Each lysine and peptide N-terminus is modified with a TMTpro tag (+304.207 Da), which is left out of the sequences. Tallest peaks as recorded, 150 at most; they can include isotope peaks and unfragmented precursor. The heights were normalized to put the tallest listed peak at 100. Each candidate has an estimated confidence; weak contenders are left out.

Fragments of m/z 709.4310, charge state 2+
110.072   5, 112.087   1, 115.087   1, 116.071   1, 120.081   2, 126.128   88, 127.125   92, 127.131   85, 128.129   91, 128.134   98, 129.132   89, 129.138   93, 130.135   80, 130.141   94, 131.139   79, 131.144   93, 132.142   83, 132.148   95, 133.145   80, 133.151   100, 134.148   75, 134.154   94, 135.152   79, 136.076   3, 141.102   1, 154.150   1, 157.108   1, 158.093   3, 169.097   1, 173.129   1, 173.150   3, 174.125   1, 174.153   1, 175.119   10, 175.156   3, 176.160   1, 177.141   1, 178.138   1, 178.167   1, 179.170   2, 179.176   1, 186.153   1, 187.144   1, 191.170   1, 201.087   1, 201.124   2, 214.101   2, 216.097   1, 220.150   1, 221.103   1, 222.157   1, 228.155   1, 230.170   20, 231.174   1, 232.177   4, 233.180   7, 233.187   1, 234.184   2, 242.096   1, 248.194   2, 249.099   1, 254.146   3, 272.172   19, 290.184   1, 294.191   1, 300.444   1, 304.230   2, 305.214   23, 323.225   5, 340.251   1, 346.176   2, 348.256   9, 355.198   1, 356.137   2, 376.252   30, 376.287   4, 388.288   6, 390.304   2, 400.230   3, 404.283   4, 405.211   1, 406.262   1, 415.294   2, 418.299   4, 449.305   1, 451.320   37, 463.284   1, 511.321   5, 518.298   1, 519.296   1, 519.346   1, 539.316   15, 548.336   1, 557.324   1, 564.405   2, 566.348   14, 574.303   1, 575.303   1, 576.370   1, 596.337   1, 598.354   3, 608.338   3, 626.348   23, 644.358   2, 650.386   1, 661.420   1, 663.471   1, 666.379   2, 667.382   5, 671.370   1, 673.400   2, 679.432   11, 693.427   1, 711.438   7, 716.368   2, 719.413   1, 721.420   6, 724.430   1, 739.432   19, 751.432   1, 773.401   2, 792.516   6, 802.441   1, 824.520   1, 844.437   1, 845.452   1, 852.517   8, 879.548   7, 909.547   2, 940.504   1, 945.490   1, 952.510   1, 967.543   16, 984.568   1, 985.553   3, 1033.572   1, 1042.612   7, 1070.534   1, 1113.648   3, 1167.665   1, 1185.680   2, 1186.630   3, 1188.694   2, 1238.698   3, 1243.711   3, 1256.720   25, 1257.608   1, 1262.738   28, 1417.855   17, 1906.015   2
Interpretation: AYSLLDK
Posterior probability: 0.99
Modified residues: only the fixed ones | Error: +0.1 ppm | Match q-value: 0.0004 | Source protein: TBC1 domain family member 4 (TBC1D4, O60343) | Observed mass: 1416.847 Da
Peak annotations: {"126.128": "reporter", "127.125": "reporter", "127.131": "reporter", "128.129": "reporter", "128.134": "reporter", "129.132": "reporter", "129.138": "reporter", "130.135": "reporter", "130.141": "reporter", "131.139": "reporter", "131.144": "reporter", "132.142": "reporter", "132.148": "reporter", "133.145": "reporter", "133.151": "reporter", "134.148": "reporter", "134.154": "reporter", "135.152": "reporter", "136.076": "Y immonium", "173.129": "internal SL-CO", "201.124": "internal SL", "305.214": "cleaved tag", "348.256": "a1", "376.252": "b1", "451.320": "y1", "511.321": "a2", "539.316": "b2", "548.336": "y2-H2O", "566.348": "y2", "598.354": "a3", "608.338": "b3-H2O", "626.348": "b3", "661.420": "y3-H2O", "679.432": "y3", "711.438": "a4", "721.420": "b4-H2O", "739.432": "b4", "792.516": "y4", "824.520": "a5", "852.517": "b5", "879.548": "y5", "967.543": "b6", "1042.612": "y6", "1417.855": "prec"}

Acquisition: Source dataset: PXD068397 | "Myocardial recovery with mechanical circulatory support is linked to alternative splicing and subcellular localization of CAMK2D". Source organism: Homo sapiens. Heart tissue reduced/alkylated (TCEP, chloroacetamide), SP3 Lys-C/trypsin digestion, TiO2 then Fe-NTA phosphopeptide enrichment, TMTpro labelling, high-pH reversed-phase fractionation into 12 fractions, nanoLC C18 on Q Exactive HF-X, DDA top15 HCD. The peptides come from proteins digested with trypsin. What were the spectra measured on? Q Exactive HF-X. Processing: isotope clusters collapsed and converted to charge 1; other peaks left as measured.